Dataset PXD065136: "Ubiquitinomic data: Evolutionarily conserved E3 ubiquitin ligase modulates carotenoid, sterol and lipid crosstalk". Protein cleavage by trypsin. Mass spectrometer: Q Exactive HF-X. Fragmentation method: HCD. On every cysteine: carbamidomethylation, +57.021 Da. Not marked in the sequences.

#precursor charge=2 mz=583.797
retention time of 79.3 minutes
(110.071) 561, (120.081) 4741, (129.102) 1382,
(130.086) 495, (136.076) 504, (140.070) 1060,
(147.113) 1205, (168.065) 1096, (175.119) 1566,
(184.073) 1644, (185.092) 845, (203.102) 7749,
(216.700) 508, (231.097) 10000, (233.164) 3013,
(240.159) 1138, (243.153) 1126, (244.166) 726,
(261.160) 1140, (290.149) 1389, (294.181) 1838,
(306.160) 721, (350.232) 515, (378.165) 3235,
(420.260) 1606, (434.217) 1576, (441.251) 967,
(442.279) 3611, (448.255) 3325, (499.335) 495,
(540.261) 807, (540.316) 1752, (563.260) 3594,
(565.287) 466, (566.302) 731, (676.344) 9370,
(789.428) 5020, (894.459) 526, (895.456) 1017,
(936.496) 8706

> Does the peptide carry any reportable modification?
No reportable modification.

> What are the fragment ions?
| m/z | ion |
|---|---|
| 175.119 | y1+ +R |
| 306.160 | y2+ +M |
| 434.217 | y3+ +Q |
| 563.260 | y4+ +E |
| 676.344 | y5+ +L |
| 789.428 | y6+ +I |
| 936.496 | y7+ +F |
| 231.097 | b2+ +TE |
| 378.165 | b3+ +F |
| 203.102 | a2+ |
| 233.164 | int FI-CO |
| 261.160 | int FI |
| 120.081 | imm. F |

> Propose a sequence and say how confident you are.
{"TEFILEQMR": "99%"}

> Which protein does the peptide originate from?
26S proteasome regulatory complex, subunit RPN5/PSMD12 (A0A0F7SHH5), residues 218 to 226.